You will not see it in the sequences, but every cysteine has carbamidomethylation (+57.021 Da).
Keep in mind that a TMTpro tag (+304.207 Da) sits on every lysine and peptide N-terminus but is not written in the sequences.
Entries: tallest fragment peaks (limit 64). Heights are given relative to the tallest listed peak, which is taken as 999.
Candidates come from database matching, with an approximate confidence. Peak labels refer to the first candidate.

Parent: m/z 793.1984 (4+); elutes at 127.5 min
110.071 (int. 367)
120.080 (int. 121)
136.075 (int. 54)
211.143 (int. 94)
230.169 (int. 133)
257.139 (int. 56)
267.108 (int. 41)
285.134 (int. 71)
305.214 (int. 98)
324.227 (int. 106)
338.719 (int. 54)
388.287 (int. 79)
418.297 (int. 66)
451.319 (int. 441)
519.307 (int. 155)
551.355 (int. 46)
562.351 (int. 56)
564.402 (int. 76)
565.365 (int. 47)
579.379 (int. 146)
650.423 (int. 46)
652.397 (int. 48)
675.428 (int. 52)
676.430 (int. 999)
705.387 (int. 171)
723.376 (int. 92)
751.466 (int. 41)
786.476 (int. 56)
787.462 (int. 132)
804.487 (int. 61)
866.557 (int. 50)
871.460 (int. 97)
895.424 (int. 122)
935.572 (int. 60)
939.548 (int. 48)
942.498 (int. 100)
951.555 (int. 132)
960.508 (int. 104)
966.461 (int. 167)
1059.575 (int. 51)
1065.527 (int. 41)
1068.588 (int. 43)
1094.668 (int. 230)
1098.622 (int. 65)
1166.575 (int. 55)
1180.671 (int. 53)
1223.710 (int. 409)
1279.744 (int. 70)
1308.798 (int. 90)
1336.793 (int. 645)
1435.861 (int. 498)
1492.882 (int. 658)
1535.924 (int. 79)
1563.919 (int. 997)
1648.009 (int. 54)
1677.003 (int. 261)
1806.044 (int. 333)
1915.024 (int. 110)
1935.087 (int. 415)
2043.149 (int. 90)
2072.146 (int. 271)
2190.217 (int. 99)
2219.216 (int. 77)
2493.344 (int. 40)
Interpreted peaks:
m/z 451.32: y1 +K
m/z 579.38: y2 +Q
m/z 676.43: y3 +P
m/z 338.72: y3 2+
m/z 804.49: y4 +Q
m/z 951.56: y5 +F
m/z 1098.62: y6 +F
m/z 866.56: b2 +KE
m/z 1094.67: b4 +LD
m/z 1223.71: b5 +E
m/z 1336.79: b6 +L
m/z 1435.86: b7 +V
m/z 1492.88: b8 +G
m/z 1563.92: b9 +A
m/z 1677.00: b10 +I
m/z 1806.04: b11 +E
m/z 1935.09: b12 +E
m/z 2072.15: b13 +H
m/z 2219.22: b14 +F
m/z 562.35: y2-NH3
m/z 786.48: y4-H2O
m/z 787.46: y4-NH3
m/z 1308.80: a6
m/z 1535.92: a9
m/z 257.14: int HF-CO
m/z 267.11: int EH
m/z 285.13: int HF
m/z 110.07: H immonium
m/z 120.08: F immonium
m/z 305.21: tag ion
Ranking: {"KELDELVGAIEEHFFQPQK": "99%"}
Modifications: only the fixed ones
Molecular formula: C127[13C]21H232N28[15N]6O41
Monoisotopic mass: 3168.7641 Da
Intensity explained: 74%
Bond coverage: 16 of 18
Source protein: Phosphopentomutase (Pgm2, Q7TSV4)

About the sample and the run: The sample is from Mus musculus. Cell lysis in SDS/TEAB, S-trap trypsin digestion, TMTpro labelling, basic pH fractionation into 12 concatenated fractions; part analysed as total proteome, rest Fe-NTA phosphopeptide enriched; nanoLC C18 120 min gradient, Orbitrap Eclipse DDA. Experimental condition: material: chondrocytes; extract: total protein (unenriched); fraction: 11. Digestion enzyme: trypsin.